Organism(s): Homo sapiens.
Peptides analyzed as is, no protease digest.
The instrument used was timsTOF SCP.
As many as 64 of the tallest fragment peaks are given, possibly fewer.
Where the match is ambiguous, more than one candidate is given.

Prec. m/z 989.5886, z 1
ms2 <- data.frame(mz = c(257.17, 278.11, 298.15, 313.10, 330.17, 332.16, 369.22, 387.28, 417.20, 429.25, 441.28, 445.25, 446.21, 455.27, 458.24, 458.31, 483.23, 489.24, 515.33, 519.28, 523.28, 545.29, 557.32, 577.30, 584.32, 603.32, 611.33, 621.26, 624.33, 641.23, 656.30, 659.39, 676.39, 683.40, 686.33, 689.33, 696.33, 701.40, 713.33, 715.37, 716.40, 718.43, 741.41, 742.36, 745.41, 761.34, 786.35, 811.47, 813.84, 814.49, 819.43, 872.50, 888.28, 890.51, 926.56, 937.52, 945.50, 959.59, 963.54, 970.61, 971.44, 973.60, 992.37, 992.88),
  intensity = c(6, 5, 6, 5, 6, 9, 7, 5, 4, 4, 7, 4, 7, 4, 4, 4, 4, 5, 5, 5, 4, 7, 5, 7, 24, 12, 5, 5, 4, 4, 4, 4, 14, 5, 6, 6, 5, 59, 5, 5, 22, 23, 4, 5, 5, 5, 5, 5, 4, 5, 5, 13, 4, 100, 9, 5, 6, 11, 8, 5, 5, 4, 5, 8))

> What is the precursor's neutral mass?
988.581 Da, found by subtracting 1.00728 from the m/z and multiplying the difference by 1.

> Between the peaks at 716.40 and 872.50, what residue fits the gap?
The spacing comes out at 156.10. That corresponds to arginine (R), residue mass 156.10.

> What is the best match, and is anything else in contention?
SAIPYALRV
Confidence: 99%
Next best: none in contention

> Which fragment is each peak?
internal PYA at 332.16, b4 at 369.22, y3 at 387.28, y4-NH3 at 441.28, internal AIPY at 445.25, y4 at 458.31, b6 at 603.32, y6-NH3 at 701.40, b7 at 716.40, y6 at 718.43, y7-NH3 at 814.49, b8 at 872.50